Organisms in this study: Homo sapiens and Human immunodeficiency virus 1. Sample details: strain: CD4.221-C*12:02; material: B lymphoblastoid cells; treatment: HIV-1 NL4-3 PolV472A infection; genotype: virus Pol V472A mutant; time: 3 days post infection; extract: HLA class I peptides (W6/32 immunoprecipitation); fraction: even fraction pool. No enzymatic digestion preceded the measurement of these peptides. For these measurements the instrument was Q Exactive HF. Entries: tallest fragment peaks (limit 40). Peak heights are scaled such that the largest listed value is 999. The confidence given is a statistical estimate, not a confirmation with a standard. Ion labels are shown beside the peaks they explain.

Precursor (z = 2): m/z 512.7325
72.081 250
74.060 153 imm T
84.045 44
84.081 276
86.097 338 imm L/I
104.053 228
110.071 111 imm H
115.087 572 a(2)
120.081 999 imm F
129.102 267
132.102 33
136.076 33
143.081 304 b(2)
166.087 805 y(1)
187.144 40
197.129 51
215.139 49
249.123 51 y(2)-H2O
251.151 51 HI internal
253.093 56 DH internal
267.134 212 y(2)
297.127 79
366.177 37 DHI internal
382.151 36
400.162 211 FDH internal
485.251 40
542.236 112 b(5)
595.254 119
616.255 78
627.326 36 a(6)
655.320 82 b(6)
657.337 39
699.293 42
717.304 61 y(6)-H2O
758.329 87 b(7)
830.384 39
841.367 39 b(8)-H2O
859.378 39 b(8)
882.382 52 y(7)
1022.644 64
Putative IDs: {"AAFDHICTF": 0.99}
Error: +2.0 ppm | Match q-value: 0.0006 | Protein match: EPM2A-interacting protein 1 (EPM2AIP1, Q7L775) | Residues: 407-415 | Precursor neutral mass: 1023.450 Da